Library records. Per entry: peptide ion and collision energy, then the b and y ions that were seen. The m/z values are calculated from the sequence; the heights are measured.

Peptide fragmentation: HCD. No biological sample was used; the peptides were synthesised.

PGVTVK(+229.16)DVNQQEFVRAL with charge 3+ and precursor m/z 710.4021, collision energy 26
[
132.102: 5.6 y1+
155.081: 27.8 b2+
254.150: 27.8 b3+
355.198: 11.1 b4+
359.240: 22.2 y3+
406.266: 44.4 b6++
458.309: 11.1 y4+
463.779: 100.0 b7++
513.313: 38.9 b8++
570.335: 22.2 b9++
605.377: 16.7 y5+
634.364: 22.2 b10++
698.393: 27.8 b11++
734.420: 33.3 y6+
762.915: 16.7 b12++
836.449: 11.1 b13++
838.470: 27.8 y12++
862.478: 33.3 y7+
888.004: 22.2 y13++
926.551: 11.1 b7+
938.528: 38.9 y14++
988.062: 16.7 y15++
990.537: 22.2 y8+
1016.573: 11.1 y16++
1104.580: 55.6 y9+
1203.648: 11.1 y10+
]

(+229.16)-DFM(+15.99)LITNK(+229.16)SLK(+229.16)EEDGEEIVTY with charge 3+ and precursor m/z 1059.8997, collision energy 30
[
182.081: 3.4 y1+
283.129: 20.7 y2+
345.197: 10.3 b1+
865.469: 6.9 b5+
966.517: 100.0 b6+
1106.591: 3.4 y15++
1184.656: 6.9 b14++
1342.209: 3.4 b17++
]

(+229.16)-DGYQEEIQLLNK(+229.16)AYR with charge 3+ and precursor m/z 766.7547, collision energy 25
[
175.119: 60.0 y1+
338.182: 13.3 y2+
345.197: 60.0 b1+
383.742: 8.9 y4++
409.219: 13.3 y3+
440.764: 13.3 y5++
553.848: 15.6 y7++
565.282: 22.2 b3+
617.877: 20.0 y8++
674.419: 100.0 y9++
693.341: 17.8 b4+
738.940: 46.7 y10++
803.462: 13.3 y11++
822.383: 35.5 b5+
867.491: 22.2 y12++
880.520: 28.9 y5+
945.522: 24.4 b12++
951.426: 91.1 b6+
977.533: 68.9 y14++
981.041: 31.1 b13++
993.604: 26.7 y6+
1062.573: 86.7 b14++
1064.510: 26.7 b7+
1106.688: 20.0 y7+
1192.568: 17.8 b8+
1234.747: 11.1 y8+
]

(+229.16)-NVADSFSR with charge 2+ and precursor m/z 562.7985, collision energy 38
[
175.119: 99.0 y1+
262.151: 11.0 y2+
344.213: 58.0 b1+
409.219: 5.0 y3+
443.282: 33.0 b2+
496.251: 100.0 y4+
514.319: 18.0 b3+
611.278: 4.0 y5+
629.346: 55.0 b4+
682.315: 7.0 y6+
716.378: 18.0 b5+
781.384: 3.0 y7+
]

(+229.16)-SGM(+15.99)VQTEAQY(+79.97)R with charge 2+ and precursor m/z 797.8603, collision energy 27
[
175.119: 34.0 y1+
317.202: 33.0 b1+
418.149: 13.0 y2+
521.259: 19.0 b3+
546.207: 17.0 y3+
617.244: 100.0 y4+
620.328: 36.0 b4+
748.386: 53.0 b5+
847.335: 33.0 y6+
849.434: 22.0 b6+
975.393: 15.0 y7+
978.476: 61.0 b7+
1049.513: 16.0 b8+
1074.462: 22.0 y8+
1278.518: 12.0 y10+
]

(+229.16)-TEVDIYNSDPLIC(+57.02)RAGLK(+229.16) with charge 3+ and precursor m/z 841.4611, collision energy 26
[
331.218: 1.0 b1+
376.276: 1.0 y1+
460.260: 2.0 b2+
559.329: 2.0 b3+
617.418: 1.0 y4+
628.889: 100.0 y9++
674.356: 6.0 b4+
729.919: 1.0 y11++
786.940: 1.0 y12++
787.440: 4.0 b5+
868.472: 2.0 y13++
925.014: 4.0 y14++
982.527: 1.0 y15++
1032.062: 1.0 y16++
1266.605: 15.0 b9+
]

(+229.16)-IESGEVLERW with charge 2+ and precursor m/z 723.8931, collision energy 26
[
205.097: 11.0 y1+
343.254: 31.0 b1+
361.198: 25.0 y2+
472.297: 36.0 b2+
559.329: 9.0 b3+
621.848: 100.0 b9++
702.393: 44.0 y5+
745.393: 54.0 b5+
844.461: 46.0 b6+
888.457: 9.0 y7+
957.545: 30.0 b7+
975.489: 36.0 y8+
1086.588: 50.0 b8+
1104.532: 46.0 y9+
]